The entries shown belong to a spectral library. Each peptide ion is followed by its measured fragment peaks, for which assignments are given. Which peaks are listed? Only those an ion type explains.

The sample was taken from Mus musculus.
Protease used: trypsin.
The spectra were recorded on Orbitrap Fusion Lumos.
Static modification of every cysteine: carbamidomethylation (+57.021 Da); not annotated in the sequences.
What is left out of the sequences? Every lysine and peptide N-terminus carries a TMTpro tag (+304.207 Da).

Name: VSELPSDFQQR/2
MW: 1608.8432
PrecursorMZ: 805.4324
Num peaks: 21
101.07 6 immonium Q
120.08 14 immonium F
158.09 8 y1-NH3
175.12 36 y1
282.11 6 PSD-H2O internal
286.15 12 y2-NH3
300.12 12 PSD internal
305.22 18 cleaved tag
376.29 14 a1
404.29 24 b1
447.19 5 PSDF internal
578.31 100 y4
620.36 39 b3
703.31 7 PSDFQQ internal
733.45 31 b4
860.40 15 y7-NH3
877.42 31 y7
990.50 26 y8
1032.55 14 b7
1206.58 24 y10
1435.74 6 b10
Certainty: 0.99